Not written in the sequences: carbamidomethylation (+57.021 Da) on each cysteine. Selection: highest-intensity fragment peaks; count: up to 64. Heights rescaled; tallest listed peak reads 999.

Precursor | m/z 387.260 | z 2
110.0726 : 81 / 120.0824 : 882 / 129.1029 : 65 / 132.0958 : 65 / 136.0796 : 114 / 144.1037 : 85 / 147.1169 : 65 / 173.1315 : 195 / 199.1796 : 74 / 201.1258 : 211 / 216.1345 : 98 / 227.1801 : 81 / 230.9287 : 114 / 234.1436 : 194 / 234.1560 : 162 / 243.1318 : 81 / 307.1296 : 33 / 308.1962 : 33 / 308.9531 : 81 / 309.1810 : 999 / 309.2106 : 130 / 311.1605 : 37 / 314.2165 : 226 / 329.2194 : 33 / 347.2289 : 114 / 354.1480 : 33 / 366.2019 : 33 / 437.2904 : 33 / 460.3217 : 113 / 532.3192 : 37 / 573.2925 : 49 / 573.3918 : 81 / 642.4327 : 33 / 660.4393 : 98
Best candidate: ISILLSK
Conf.: 0.80
Could also be: LSILLSK, 0.15
These differ only by I and L, which have the same mass.
Precursor neutral mass: 772.505 Da
Peak annotations for the leading candidate:
ion	m/z
y2	234.1436
y3	347.2289
y4	460.3217
y5	573.3918
y6	660.4393
b2	201.1258
y1-18	129.1029
y2-18	216.1345
y3-18	329.2194
y6-18	642.4327
a2	173.1315

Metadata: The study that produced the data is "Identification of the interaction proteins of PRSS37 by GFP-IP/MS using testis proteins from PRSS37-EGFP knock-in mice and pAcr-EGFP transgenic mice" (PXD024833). The sample originates from Mus musculus. Sample conditions: material: testis; genotype: PRSS37-EGFP knock-in heterozygous; extract: anti-GFP immunoprecipitation. Proteolysis was carried out with trypsin. MS used: TripleTOF 5600.